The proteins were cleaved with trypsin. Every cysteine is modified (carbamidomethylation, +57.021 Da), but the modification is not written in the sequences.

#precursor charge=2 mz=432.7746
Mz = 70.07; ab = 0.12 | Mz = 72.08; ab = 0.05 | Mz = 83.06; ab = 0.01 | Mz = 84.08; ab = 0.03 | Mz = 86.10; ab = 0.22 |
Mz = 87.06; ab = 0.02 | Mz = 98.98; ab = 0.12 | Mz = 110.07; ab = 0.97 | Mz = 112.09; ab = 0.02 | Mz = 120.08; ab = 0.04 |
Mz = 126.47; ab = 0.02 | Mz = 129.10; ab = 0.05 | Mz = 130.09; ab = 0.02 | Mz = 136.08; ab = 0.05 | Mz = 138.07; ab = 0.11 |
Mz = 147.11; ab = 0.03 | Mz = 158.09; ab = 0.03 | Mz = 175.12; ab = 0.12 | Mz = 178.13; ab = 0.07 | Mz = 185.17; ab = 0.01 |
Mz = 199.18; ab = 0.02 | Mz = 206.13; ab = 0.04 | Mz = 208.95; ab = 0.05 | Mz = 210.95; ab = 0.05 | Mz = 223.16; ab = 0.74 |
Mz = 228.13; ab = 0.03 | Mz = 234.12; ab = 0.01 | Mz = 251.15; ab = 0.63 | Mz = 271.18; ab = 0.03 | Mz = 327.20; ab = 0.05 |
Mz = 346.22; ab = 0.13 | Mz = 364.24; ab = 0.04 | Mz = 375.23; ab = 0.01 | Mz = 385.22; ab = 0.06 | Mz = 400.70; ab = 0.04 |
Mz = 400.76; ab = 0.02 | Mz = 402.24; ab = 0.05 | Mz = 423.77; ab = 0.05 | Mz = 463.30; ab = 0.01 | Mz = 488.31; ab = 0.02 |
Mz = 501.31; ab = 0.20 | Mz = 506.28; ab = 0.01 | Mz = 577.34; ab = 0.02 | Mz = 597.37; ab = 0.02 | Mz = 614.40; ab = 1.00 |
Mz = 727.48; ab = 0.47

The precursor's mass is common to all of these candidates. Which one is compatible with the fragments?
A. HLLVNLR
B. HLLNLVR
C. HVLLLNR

Best fit: A
b and y ions that find a matching peak: 9 for A, 6 for B and 4 for C.

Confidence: 99%
Fragment assignments:
* 175.12 = y(1)+
* 402.24 = y(3)+
* 501.31 = y(4)+
* 614.40 = y(5)+
* 727.48 = y(6)+
* 251.15 = b(2)+
* 364.24 = b(3)+
* 463.30 = b(4)+
* 577.34 = b(5)+
* 158.09 = y(1)-NH3+
* 271.18 = y(2)-NH3+
* 385.22 = y(3)-NH3+
* 597.37 = y(5)-NH3+
* 346.22 = b(3)-H2O+
* 223.16 = a(2)+
* 423.77 = precursor-H2O++
* 228.13 = internal NL
* 327.20 = internal LVN
* 72.08 = immonium V
* 86.10 = immonium L/I
* 87.06 = immonium N
* 110.07 = immonium H
* 112.09 = immonium R-NH3